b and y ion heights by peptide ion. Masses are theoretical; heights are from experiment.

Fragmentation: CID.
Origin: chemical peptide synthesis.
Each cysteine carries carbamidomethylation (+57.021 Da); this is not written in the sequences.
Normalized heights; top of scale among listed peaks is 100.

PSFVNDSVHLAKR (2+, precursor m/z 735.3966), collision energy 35
```text
* 303.214 = 9 y2
* 332.160 = 18 b3
* 362.235 = 1 y6^2
* 374.251 = 25 y3
* 405.751 = 4 y7^2
* 431.229 = 14 b4
* 463.264 = 1 y8^2
* 487.335 = 27 y4
* 492.233 = 1 b9^2
* 520.286 = 8 y9^2
* 545.272 = 8 b5
* 569.820 = 22 y10^2
* 584.293 = 2 b11^2
* 624.394 = 63 y5
* 643.354 = 54 y11^2
* 648.341 = 6 b12^2
* 660.299 = 50 b6
* 686.870 = 52 y12^2
* 723.462 = 19 y6
* 747.331 = 2 b7
* 810.494 = 100 y7
* 846.399 = 4 b8
* 925.521 = 43 y8
* 983.458 = 17 b9
* 1039.564 = 98 y9
* 1096.542 = 26 b10
* 1138.633 = 30 y10
* 1167.579 = 17 b11
* 1285.701 = 14 y11
* 1295.674 = 22 b12
* 1372.733 = 3 y12
```

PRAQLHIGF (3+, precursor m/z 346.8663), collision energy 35
```text
* 127.584 = 1 b2^2
* 163.103 = 1 b3^2
* 166.086 = 26 y1
* 223.108 = 17 y2
* 227.132 = 2 b4^2
* 237.129 = 1 y4^2
* 254.161 = 3 b2
* 283.674 = 1 b5^2
* 293.671 = 1 y5^2
* 325.198 = 1 b3
* 336.192 = 6 y3
* 352.204 = 29 b6^2
* 357.700 = 1 y6^2
* 393.219 = 2 y7^2
* 408.746 = 23 b7^2
* 437.256 = 100 b8^2
* 453.257 = 2 b4
* 471.269 = 5 y8^2
* 473.251 = 1 y4
* 566.341 = 6 b5
* 586.335 = 3 y5
* 703.400 = 3 b6
* 714.393 = 1 y6
* 785.430 = 1 y7
```

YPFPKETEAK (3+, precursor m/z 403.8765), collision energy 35
```text
* 147.113 = 9 y1
* 174.100 = 1 y3^2
* 218.150 = 19 y2
* 224.624 = 1 y4^2
* 261.123 = 7 b2
* 289.145 = 1 y5^2
* 317.173 = 2 b5^2
* 347.193 = 1 y3
* 353.193 = 2 y6^2
* 381.695 = 2 b6^2
* 401.719 = 1 y7^2
* 408.192 = 2 b3
* 432.219 = 1 b7^2
* 448.240 = 3 y4
* 475.253 = 35 y8^2
* 496.740 = 9 b8^2
* 505.245 = 1 b4
* 523.779 = 100 y9^2
* 532.258 = 1 b9^2
* 577.283 = 4 y5
* 633.340 = 2 b5
* 705.378 = 1 y6
* 762.382 = 1 b6
* 802.430 = 10 y7
* 863.430 = 1 b7
* 949.499 = 1 y8
* 992.472 = 1 b8
```

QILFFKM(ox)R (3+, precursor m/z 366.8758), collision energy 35
```text
* 161.581 = 1 y2^2
* 175.119 = 1 y1
* 225.628 = 10 y3^2
* 242.150 = 4 b2
* 299.163 = 100 y4^2
* 322.154 = 4 y2
* 355.234 = 3 b3
* 372.697 = 97 y5^2
* 429.239 = 95 y6^2
* 450.249 = 7 y3
* 462.754 = 1 b7^2
* 502.302 = 1 b4
* 597.318 = 2 y4
* 649.371 = 1 b5
```

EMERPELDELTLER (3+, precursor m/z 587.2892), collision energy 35
```text
* 175.119 = 2 y1
* 209.126 = 1 y3^2
* 259.650 = 5 y4^2
* 261.090 = 2 b2
* 273.621 = 1 b4^2
* 304.162 = 21 y2
* 316.192 = 5 y5^2
* 322.147 = 1 b5^2
* 380.714 = 3 y6^2
* 386.668 = 1 b6^2
* 390.133 = 1 b3
* 417.246 = 46 y3
* 438.227 = 6 y7^2
* 443.210 = 3 b7^2
* 494.769 = 4 y8^2
* 500.724 = 5 b8^2
* 518.293 = 100 y4
* 546.234 = 2 b4
* 559.290 = 13 y9^2
* 565.245 = 12 b9^2
* 621.787 = 8 b10^2
* 631.377 = 31 y5
* 643.287 = 1 b5
* 672.311 = 9 b11^2
* 685.867 = 5 y11^2
* 728.853 = 2 b12^2
* 750.389 = 16 y12^2
* 760.420 = 16 y6
* 772.329 = 1 b6
* 815.909 = 1 y13^2
* 875.447 = 14 y7
* 885.413 = 2 b7
* 988.531 = 2 y8
* 1000.440 = 1 b8
* 1117.573 = 1 y9
* 1129.483 = 1 b9
* 1214.626 = 1 y10
* 1242.567 = 1 b10
* 1370.727 = 1 y11
* 1456.699 = 1 b12
```

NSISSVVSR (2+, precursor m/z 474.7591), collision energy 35
```text
* 175.119 = 2 y1
* 202.082 = 13 b2
* 262.151 = 7 y2
* 274.164 = 1 y5^2
* 315.166 = 46 b3
* 317.680 = 1 y6^2
* 361.219 = 16 y3
* 374.222 = 3 y7^2
* 402.198 = 7 b4
* 417.738 = 3 y8^2
* 460.288 = 6 y4
* 489.230 = 1 b5
* 547.320 = 14 y5
* 588.299 = 3 b6
* 634.352 = 100 y6
* 687.367 = 2 b7
* 747.436 = 32 y7
* 774.399 = 1 b8
* 834.468 = 1 y8
```

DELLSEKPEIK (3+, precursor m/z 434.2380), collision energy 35
```text
* 147.113 = 1 y1
* 195.123 = 1 y3^2
* 243.650 = 1 y4^2
* 245.077 = 20 b2
* 260.197 = 9 y2
* 307.697 = 1 y5^2
* 358.161 = 6 b3
* 372.219 = 2 y6^2
* 389.239 = 1 y3
* 415.735 = 21 y7^2
* 456.737 = 1 b8^2
* 471.245 = 2 b4
* 472.277 = 29 y8^2
* 486.292 = 3 y4
* 521.259 = 2 b9^2
* 528.819 = 100 y9^2
* 558.277 = 1 b5
* 577.801 = 1 b10^2
* 593.340 = 4 y10^2
* 614.387 = 1 y5
* 687.320 = 1 b6
* 743.430 = 1 y6
* 815.415 = 1 b7
* 830.462 = 1 y7
* 912.467 = 1 b8
* 943.546 = 1 y8
* 1041.510 = 1 b9
```

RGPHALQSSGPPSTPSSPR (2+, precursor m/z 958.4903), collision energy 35
```text
* 272.172 = 6 y2
* 311.183 = 1 b3
* 359.204 = 7 y3
* 446.236 = 5 y4
* 448.242 = 21 b4
* 463.241 = 1 y9^2
* 496.257 = 3 b10^2
* 519.279 = 17 b5
* 543.289 = 61 y5
* 578.783 = 2 y12^2
* 632.363 = 20 b6
* 636.826 = 2 b13^2
* 644.336 = 18 y6
* 687.350 = 11 b14^2
* 699.355 = 2 y14^2
* 731.368 = 8 y7
* 760.421 = 37 b7
* 779.392 = 9 b16^2
* 803.403 = 12 y16^2
* 828.421 = 9 y8
* 847.453 = 14 b8
* 851.929 = 31 y17^2
* 871.434 = 11 b18^2
* 880.440 = 12 y18^2
* 925.474 = 100 y9
* 934.485 = 91 b9
* 982.495 = 63 y10
* 991.507 = 70 b10
* 1069.527 = 34 y11
* 1088.560 = 9 b11
* 1156.559 = 34 y12
* 1185.612 = 2 b12
* 1272.644 = 18 b13
* 1284.618 = 30 y13
* 1373.692 = 51 b14
* 1397.702 = 30 y14
* 1468.739 = 22 y15
* 1470.745 = 8 b15
* 1557.777 = 8 b16
* 1605.798 = 4 y16
* 1644.809 = 13 b17
* 1702.851 = 28 y17
* 1741.862 = 7 b18
* 1759.872 = 34 y18
```

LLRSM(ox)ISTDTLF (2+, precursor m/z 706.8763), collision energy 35
```text
* 227.175 = 1 b2
* 279.170 = 12 y2
* 365.718 = 1 b6^2
* 380.218 = 3 y3
* 383.277 = 9 b3
* 409.234 = 1 b7^2
* 459.758 = 1 b8^2
* 470.309 = 1 b4
* 495.245 = 3 y4
* 517.271 = 5 b9^2
* 567.795 = 84 b10^2
* 593.792 = 5 y10^2
* 596.293 = 5 y5
* 617.344 = 12 b5
* 624.337 = 100 b11^2
* 650.334 = 2 y11^2
* 683.325 = 13 y6
* 730.428 = 36 b6
* 796.409 = 4 y7
* 817.460 = 15 b7
* 918.508 = 13 b8
* 943.444 = 1 y8
* 1030.476 = 5 y9
* 1033.535 = 17 b9
* 1134.582 = 46 b10
* 1186.577 = 3 y10
* 1247.666 = 6 b11
* 1299.661 = 1 y11
```